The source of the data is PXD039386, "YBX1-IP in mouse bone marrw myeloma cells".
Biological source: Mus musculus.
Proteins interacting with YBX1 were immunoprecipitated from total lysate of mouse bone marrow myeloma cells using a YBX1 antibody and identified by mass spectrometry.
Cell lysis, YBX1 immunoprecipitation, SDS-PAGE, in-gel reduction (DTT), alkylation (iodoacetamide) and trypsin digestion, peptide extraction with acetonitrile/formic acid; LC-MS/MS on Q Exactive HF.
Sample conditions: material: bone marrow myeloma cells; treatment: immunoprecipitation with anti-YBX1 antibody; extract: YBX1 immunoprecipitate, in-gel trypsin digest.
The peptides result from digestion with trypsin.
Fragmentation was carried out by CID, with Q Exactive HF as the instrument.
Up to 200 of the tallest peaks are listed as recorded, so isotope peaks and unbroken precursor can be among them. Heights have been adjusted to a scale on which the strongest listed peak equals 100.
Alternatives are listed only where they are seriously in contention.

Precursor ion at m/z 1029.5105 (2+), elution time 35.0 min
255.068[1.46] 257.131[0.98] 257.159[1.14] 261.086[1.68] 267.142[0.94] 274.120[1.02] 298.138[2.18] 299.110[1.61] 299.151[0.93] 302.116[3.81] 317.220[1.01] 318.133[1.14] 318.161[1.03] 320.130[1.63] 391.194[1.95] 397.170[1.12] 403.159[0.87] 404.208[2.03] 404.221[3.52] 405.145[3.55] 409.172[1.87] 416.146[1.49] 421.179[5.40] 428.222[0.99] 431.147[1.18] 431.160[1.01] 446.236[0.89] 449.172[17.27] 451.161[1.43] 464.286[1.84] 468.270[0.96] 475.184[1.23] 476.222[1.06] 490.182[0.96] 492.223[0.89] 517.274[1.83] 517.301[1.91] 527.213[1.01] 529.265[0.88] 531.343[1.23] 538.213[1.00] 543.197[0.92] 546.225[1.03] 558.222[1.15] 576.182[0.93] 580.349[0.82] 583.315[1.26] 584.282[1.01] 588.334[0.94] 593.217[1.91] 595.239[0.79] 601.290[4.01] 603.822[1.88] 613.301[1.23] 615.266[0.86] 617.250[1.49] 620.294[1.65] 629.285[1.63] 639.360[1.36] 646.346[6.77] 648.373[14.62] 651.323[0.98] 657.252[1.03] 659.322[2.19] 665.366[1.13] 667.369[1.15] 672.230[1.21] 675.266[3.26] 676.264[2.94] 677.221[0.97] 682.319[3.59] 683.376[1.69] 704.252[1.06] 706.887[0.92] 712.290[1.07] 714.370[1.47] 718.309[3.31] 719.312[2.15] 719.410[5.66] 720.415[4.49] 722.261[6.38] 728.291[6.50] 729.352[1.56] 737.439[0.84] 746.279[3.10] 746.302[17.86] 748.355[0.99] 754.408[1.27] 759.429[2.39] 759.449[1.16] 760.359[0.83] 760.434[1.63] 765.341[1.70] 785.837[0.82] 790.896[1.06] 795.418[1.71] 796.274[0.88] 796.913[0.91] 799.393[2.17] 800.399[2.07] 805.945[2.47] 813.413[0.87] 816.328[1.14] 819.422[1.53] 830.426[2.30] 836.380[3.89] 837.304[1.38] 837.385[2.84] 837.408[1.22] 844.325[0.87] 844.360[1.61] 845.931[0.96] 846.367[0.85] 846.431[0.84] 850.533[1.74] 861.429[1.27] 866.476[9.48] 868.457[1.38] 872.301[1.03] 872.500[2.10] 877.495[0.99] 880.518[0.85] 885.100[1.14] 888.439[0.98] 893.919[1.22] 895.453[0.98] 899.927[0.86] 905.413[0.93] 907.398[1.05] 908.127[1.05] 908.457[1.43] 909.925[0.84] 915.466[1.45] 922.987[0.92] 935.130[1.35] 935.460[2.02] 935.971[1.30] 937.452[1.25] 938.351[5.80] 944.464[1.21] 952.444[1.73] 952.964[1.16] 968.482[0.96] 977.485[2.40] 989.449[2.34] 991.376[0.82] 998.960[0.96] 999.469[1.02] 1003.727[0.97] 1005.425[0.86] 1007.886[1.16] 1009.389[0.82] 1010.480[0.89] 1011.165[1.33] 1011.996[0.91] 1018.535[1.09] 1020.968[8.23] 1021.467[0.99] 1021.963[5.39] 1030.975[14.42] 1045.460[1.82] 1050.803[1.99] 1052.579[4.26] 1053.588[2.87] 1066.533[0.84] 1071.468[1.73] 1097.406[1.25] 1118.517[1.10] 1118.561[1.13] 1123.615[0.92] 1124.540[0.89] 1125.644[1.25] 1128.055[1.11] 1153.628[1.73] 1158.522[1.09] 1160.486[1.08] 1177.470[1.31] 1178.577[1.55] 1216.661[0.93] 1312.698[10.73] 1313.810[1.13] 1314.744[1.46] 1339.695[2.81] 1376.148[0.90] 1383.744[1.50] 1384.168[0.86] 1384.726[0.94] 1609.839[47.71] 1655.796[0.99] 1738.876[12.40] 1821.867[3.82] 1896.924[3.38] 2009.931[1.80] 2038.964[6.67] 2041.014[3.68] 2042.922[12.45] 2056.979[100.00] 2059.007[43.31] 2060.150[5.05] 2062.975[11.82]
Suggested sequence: STMEPEAPDLDLIEIEQK
Estimated probability: 0.99
Elemental formula: C88H144N20O34S
Theoretical neutral mass: 2056.9875 Da
Intensity explained: 27%
Cleavages seen: 12 of 17
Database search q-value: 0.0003
Source protein: Sorting nexin-9 (Snx9, Q91VH2)
Species: Mus musculus
Precursor neutral mass: 2057.006 Da
Order not fixed by the main ion series: S1-T2, P8-L10, E16-K18
Peaks accounted for: 404.208: y3 | 517.301: y4 | 646.346: y5 | 759.429: y6 | 872.500: y7 | 1312.698: y11 | 1383.744: y12 | 1609.839: y14 | 1738.876: y15 | 935.460: y16++ | 320.130: b3 | 449.172: b4 | 546.225: b5 | 675.266: b6 | 746.302: b7 | 1071.468: b10 | 683.376: y12-H2O++ | 796.913: y14-NH3++ | 861.429: y15-NH3++ | 977.485: y17-NH3++ | 302.116: b3-H2O | 431.160: b4-H2O | 657.252: b6-H2O | 728.291: b7-H2O | 421.179: a4 | 718.309: a7 | 298.138: PEA internal | 667.369: PDLDLI internal | 676.264: b6 iso1 | 719.312: a7 iso1 | 760.434: y6 iso1